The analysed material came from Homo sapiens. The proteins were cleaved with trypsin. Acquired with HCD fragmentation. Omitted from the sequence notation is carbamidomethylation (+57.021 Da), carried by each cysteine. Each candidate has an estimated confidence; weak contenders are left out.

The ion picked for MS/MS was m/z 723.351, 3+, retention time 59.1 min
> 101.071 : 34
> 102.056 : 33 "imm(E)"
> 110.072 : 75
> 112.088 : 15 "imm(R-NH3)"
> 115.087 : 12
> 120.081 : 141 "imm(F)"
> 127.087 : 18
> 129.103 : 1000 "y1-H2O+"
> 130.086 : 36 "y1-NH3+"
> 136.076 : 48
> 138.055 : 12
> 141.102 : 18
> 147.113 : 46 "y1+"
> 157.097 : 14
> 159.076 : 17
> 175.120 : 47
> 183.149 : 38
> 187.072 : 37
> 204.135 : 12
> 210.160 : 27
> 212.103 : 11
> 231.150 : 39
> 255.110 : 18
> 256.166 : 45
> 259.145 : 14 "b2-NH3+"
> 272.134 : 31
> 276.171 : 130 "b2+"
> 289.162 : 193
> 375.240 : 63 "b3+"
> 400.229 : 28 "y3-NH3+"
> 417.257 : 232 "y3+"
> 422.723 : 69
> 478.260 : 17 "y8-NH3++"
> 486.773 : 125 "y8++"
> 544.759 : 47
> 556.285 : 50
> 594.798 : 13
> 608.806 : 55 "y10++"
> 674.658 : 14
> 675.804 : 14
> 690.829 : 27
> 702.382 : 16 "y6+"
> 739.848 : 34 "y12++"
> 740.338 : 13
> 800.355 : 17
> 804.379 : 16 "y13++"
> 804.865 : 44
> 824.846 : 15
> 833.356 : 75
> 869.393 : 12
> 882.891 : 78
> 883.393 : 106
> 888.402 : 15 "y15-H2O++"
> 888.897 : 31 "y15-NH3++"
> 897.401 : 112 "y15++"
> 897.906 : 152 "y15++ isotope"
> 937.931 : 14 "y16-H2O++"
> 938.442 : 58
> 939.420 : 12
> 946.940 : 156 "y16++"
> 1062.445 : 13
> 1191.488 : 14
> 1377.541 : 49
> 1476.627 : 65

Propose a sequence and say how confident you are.
FKVGEEFDEDNRGLDNRK
ID confidence: confident, 99%
Runners-up: none close

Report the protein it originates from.
Retinoid-binding protein 7 (RBP7, Q96R05), residues 65 to 82.

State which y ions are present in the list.
y1, y3, y6, y8, y10, y12, y13, y15 and y16.

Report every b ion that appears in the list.
b2 and b3.